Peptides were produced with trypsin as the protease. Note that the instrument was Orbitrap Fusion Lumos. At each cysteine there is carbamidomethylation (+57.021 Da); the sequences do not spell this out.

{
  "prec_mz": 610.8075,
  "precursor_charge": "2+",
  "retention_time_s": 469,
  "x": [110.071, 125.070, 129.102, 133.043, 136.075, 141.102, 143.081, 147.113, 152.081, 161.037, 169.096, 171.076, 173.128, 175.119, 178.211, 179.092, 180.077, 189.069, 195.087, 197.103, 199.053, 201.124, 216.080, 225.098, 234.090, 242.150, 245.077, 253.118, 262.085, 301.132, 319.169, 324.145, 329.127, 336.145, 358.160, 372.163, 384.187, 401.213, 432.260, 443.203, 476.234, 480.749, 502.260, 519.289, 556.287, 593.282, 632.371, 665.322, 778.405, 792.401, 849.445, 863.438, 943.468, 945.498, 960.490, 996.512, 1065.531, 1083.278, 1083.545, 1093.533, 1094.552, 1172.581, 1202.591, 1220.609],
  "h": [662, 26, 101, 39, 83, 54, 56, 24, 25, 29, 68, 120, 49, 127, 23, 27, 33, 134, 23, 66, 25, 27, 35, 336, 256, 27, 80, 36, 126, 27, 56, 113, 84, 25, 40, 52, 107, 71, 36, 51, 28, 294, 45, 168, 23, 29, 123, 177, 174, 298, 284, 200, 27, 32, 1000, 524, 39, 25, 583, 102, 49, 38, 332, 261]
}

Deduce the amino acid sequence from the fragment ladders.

The precursor appears at m/z 610.8075 with charge 2+; its neutral mass is 1219.600 Da.

y ions in order from the C-terminus, measured from water plus a proton (19.018):
y1 175.119: +156.101 = R
y3 401.213: +226.094 = perhaps E + P (order unknown)
y4 502.260: +101.047 = T
y5 665.322: +163.062 = Y
y6 778.405: +113.083 = L/I
y7 849.445: +71.040 = A
y8 996.512: +147.067 = F
y9 1083.545: +87.033 = S
Subtracting the last y ion from MH+: 137.06 = H

From the N-terminus, the b series, with one proton (1.007) as its origin:
b2 225.098: +224.091 = perhaps H + S (order unknown)
b3 372.163: +147.065 = F
b4 443.203: +71.040 = A
b5 556.287: +113.084 = L/I

These singly charged ions give only part of the sequence: HSFALYT{226.094}R. I and L are not distinguished.

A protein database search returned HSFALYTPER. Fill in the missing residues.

PE weighs 226.095, for the gap of 226.094.
Total: 1219.599 Da calculated, 1219.600 Da from the precursor.

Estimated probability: 99%
Fragment matches: H immonium = 110.071, Y immonium = 136.075, y1 = 175.119, a2 = 197.103, b2 = 225.098, b3 = 372.163, y3-NH3 = 384.187, y3 = 401.213, b4 = 443.203, y4 = 502.260, b5 = 556.287, y5 = 665.322, y6 = 778.405, y7 = 849.445, y8 = 996.512, y9-H2O = 1065.531, y9 = 1083.545, p = 1220.609